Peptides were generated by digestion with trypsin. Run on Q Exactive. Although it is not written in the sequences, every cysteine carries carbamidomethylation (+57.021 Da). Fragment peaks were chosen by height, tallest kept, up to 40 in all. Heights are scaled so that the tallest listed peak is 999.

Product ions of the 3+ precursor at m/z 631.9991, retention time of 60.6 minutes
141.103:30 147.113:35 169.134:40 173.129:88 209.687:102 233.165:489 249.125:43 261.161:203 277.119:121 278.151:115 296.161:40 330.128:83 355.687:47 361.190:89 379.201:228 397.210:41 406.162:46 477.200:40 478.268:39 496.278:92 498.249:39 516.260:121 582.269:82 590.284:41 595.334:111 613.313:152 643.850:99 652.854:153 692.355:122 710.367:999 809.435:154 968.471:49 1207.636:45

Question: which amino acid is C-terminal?
That is lysine (K).

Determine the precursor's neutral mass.
1892.975 Da, where the mass equals 3 times (m/z − 1.00728).

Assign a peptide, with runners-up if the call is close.
#1 IFEEAPPTTVVPPHTMK, probability 99%

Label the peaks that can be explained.
y6 at 710.367, a2 at 233.165, y3 at 379.201, b2 at 261.161, y7 at 809.435, y12++ at 652.854, y5 at 613.313, y6-H2O at 692.355, int FE at 277.119, y4 at 516.260, y2 at 278.151, y12-H2O++ at 643.850, y9-H2O++ at 496.278, y3-H2O at 361.190, int EEA at 330.128, b9-H2O at 968.471, y6++ at 355.687, int FEE at 406.162, int FE-CO at 249.125, b5 at 590.284, int PPTT at 397.210, int FEEA at 477.200, int PPT at 296.161, y4-H2O at 498.249, y1 at 147.113

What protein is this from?
Acetyl-CoA carboxylase ACC1 (TGVEG_221320, B9QH60), residues 603 to 619; the same sequence is also encoded elsewhere (other genes: 1).

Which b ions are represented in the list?
b2 and b5.

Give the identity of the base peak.
The ion y6 accounts for m/z 710.367: the last 6 residues (PPHTMK), charge 1+.